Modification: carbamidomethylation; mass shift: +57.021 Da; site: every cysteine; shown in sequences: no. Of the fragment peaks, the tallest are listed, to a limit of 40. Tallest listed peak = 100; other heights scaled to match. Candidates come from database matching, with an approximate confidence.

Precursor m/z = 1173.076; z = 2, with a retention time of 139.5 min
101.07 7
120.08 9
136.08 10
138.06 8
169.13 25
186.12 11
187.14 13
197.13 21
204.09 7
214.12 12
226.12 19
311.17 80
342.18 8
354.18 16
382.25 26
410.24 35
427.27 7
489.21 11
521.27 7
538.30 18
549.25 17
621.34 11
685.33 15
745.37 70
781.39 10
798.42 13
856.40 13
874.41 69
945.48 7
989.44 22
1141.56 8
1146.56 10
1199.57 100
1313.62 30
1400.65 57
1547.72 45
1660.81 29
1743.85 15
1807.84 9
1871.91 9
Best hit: PVNVQM[Oxidation]LFSNPLDEPVRDCV
Match probability: 0.99
Modified residues: oxidation on M6 | Elemental formula: C101H161N27O33S2 | Monoisotopic mass: 2344.1192 Da | Matched intensity: 90% | Bonds covered: 13 of 19 | Protein match: Protein-glutamine gamma-glutamyltransferase E (TGM3, Q08188) | Residues: 610-629 | Organism: Homo sapiens | Neutral mass: 2344.137 Da | Order taken from the database: P1-V2, P11-L12, P15-V16, R17-V20
Marked peaks:
101.07	immonium Q
120.08	immonium F
169.13	a2
186.12	internal VN-CO
197.13	b2
214.12	internal VN
311.17	b3
342.18	internal NVQ
382.25	a4
410.24	b4
489.21	internal NVQM[Oxidation]
521.27	b5-NH3
538.30	b5
549.25	y4
621.34	b6-CH4SO
685.33	b6
745.37	y6
781.39	b7-NH3
798.42	b7
856.40	y7-H2O
874.41	y7
945.48	b8
989.44	y8
1146.56	b10
1199.57	y10
1313.62	y11
1400.65	y12
1547.72	y13
1660.81	y14
1743.85	y15-CH4SO
1807.84	y15
1871.91	y16-CH4SO

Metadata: Sample source (organism): Homo sapiens. The sample: material: stimulated saliva; extract: LysC and trypsin digest; method: nano-LC C18 reversed phase, Q Exactive HF, top12 DDA HCD. Ions fragmented via HCD.